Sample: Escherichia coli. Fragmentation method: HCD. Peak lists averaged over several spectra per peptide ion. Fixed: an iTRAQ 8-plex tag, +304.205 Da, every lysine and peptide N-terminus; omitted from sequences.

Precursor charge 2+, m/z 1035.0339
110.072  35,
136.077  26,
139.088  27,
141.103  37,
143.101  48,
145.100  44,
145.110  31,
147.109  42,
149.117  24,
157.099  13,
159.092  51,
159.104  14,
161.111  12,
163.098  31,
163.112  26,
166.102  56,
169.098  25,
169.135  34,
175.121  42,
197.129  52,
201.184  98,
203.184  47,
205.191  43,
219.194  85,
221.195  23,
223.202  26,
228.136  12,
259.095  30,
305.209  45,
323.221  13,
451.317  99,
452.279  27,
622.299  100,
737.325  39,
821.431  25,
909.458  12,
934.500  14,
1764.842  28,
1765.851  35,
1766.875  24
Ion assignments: [(175.121, "y1+"), (622.299, "y5+"), (737.325, "y6+"), (821.431, "b6+"), (934.500, "b7+"), (159.092, "W immonium"), (305.209, "intact tag")]
Proposed peptide: TGGSVDLLWVN[+0.9840]GENFR
ID confidence: probable, 90%
Other candidates: n/a
Mods: deamidation on N11
Formula: C85[13C]7H141N24[15N]O29
Monoisotopic mass: 2068.0532 Da
Bond coverage: 5 of 15
From protein: Protein YnjB (ynjB, P76223)
Protein positions: 90-105
Protein's organism: Escherichia coli
Residues the ladder does not order: T1-D6, L8-V10, G12-F15